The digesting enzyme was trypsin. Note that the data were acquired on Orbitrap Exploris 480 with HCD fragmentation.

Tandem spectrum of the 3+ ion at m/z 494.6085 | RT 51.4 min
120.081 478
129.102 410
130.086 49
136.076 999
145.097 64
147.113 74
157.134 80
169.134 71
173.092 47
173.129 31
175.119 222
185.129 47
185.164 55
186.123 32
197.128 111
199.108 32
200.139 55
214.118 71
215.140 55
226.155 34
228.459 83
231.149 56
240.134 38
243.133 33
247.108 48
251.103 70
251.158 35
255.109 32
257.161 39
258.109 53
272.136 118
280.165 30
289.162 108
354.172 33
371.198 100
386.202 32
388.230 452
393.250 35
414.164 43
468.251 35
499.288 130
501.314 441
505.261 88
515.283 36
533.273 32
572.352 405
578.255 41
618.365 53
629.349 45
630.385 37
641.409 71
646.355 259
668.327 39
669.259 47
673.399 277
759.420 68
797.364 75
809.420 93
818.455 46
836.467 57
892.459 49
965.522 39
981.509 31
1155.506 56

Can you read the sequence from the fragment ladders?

Precursor at m/z 494.6085 and 3+, hence neutral mass 1480.804 Da.

Reading from the C-terminal end, the y series starts at water plus a proton (19.018):
y1 175.119: +156.101 = R
y2 289.162: +114.043 = N
y3 388.230: +99.068 = V
y4 501.314: +113.084 = L/I
y5 572.352: +71.038 = A
y6 673.399: +101.047 = T
y7 836.467: +163.068 = Y
Last y ion to MH+: 645.34 = an unresolved gap

We read the b series from the N-terminus, starting from a proton (1.007):
b2 257.161: +256.154 = possibly K + Q (order not shown)
b3 386.202: +129.041 = E
b4 499.288: +113.086 = L/I
b5 646.355: +147.067 = F
b6 809.420: +163.065 = Y
b8 981.509: +172.089 = possibly A + T (order not shown)

The steps fix [256.154 Da]ELFYTALVNR, where a mass stands for residues that they leave open. Any L could be I.

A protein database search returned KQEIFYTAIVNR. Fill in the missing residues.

KQ weighs 256.154, for the gap of 256.154.
Its calculated mass is 1480.804 Da, and the precursor gives 1480.804.

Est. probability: 0.99
Identified fragments: 175.119 -> y1, 289.162 -> y2, 388.230 -> y3, 501.314 -> y4, 251.158 -> y4^2, 572.352 -> y5, 673.399 -> y6, 836.467 -> y7, 257.161 -> b2, 386.202 -> b3, 499.288 -> b4, 646.355 -> b5, 809.420 -> b6, 981.509 -> b8, 272.136 -> y2-NH3, 818.455 -> y7-H2O, 965.522 -> y8-H2O, 240.134 -> b2-NH3, 120.081 -> b2-H2O^2, 892.459 -> b7-H2O, 618.365 -> a5, 145.097 -> internal TA-CO, 157.134 -> internal AI-CO, 173.092 -> internal TA, 185.129 -> internal AI, 186.123 -> internal VN-CO, 214.118 -> internal VN, 215.140 -> internal EI-CO, 243.133 -> internal EI, 258.109 -> internal QE, 136.076 -> immonium Y